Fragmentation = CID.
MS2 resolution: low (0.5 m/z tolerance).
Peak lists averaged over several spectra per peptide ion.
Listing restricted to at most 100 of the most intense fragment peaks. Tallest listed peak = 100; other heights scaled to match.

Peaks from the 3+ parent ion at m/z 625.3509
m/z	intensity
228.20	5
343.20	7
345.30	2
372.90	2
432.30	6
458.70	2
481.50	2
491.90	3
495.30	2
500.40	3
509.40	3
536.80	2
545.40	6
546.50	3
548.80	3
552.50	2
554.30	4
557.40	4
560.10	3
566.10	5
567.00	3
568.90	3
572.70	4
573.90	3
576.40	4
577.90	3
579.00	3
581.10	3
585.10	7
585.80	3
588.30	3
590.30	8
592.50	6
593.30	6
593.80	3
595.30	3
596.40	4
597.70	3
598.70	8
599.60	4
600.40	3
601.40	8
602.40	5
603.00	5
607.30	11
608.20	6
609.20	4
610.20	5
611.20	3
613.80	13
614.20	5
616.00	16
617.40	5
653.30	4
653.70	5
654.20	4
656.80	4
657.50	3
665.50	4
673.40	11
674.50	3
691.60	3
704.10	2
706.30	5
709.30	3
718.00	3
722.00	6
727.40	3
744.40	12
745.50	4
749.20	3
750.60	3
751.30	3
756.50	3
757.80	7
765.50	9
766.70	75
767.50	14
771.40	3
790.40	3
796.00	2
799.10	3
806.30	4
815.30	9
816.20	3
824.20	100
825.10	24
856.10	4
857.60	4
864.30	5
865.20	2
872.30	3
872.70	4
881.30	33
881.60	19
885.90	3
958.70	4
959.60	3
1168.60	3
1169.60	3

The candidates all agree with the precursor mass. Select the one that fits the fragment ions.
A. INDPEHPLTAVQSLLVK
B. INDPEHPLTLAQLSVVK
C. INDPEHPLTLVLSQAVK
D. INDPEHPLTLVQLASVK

B
Matches among the b and y ions: 18 for A, 29 for B, 21 for C and 22 for D.

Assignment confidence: high, 99%
Labelled peaks: [(824.20, "y15^2"), (766.70, "y14^2"), (881.30, "y16^2"), (744.40, "y7"), (673.40, "y6"), (815.30, "b15^2 or y15-18^2"), (765.50, "b14^2"), (343.20, "b3"), (432.30, "y4"), (545.40, "y5"), (706.30, "b6"), (745.50, "y7+i"), (857.60, "y8"), (958.70, "y9"), (674.50, "y6+i"), (959.60, "y9+i"), (345.30, "y3")]